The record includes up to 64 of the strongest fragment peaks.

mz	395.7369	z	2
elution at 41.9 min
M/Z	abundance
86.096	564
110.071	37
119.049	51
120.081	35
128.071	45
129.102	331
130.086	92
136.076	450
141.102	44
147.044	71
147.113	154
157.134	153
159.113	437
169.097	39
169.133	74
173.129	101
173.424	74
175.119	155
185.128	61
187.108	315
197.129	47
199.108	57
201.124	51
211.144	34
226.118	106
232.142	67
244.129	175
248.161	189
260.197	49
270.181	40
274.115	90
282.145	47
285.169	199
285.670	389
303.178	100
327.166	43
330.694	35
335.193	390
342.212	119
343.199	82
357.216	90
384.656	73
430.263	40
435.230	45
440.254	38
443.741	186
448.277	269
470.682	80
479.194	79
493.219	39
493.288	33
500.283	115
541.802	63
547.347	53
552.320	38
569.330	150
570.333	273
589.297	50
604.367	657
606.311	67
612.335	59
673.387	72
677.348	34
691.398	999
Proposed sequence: VSGVLSTK 0.99
Mods: none | Theoretical neutral mass: 789.4596 Da | Bond coverage: 7 of 7 | From protein: Imidazoleglycerol-phosphate dehydratase (hisB, C0D0I3) | Location: 185-192 | Species: [Clostridium] asparagiforme
Ions assigned: 147.113 [y1]; 248.161 [y2]; 335.193 [y3]; 448.277 [y4]; 547.347 [y5]; 604.367 [y6]; 691.398 [y7]; 187.108 [b2]; 244.129 [b3]; 343.199 [b4]; 129.102 [y1-H2O]; 130.086 [y1-NH3]; 430.263 [y4-H2O]; 673.387 [y7-H2O]; 169.097 [b2-H2O]; 226.118 [b3-H2O]; 159.113 [a2]; 173.129 [LS-CO internal]; 201.124 [LS internal]; 270.181 [GVL internal]; 357.216 [SGVL internal]; 86.096 [L/I immonium]

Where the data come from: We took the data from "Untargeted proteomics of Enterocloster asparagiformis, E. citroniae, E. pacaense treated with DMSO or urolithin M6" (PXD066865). Sample conditions: material: cell lysate; treatment: vehicle (DMSO); time: 4 h. Digestion was done with trypsin. Measured on Orbitrap Fusion.